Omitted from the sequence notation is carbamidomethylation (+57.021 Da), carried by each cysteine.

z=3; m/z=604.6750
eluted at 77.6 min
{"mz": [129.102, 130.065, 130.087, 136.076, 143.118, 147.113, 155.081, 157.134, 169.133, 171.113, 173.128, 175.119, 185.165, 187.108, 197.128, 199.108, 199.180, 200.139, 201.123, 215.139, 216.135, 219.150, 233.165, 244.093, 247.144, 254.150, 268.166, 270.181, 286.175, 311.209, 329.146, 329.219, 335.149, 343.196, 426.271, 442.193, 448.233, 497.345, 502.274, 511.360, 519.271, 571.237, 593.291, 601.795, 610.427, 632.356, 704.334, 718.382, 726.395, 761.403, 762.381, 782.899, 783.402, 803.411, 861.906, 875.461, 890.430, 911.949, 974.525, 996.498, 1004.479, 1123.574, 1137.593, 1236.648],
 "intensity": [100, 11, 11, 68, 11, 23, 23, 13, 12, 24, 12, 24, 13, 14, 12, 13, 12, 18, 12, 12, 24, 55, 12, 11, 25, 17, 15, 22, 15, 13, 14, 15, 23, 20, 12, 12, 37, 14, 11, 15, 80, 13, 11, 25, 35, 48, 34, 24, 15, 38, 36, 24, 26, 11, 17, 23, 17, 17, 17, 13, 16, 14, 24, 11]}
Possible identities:
#1 VKVAVIPTNEELAICR | almost certain
Monoisotopic mass: 1810.9975 Da | Share of listed intensity explained: 29% | Backbone bonds with an ion: 10 of 15 | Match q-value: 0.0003 | Neutral mass: 1811.003 Da
Assignments: 519.271: y4+, 632.356: y5+, 761.403: y6+, 448.233: y3+, 610.427: b6+, 601.795: y10++, 175.119: y1+, 335.149: y2+, 270.181: int VAV, 890.430: y7+, 1004.479: y8+, 497.345: b5+, 571.237: int PTNEE, 442.193: int PTNE

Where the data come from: Digestion of the proteins employed trypsin.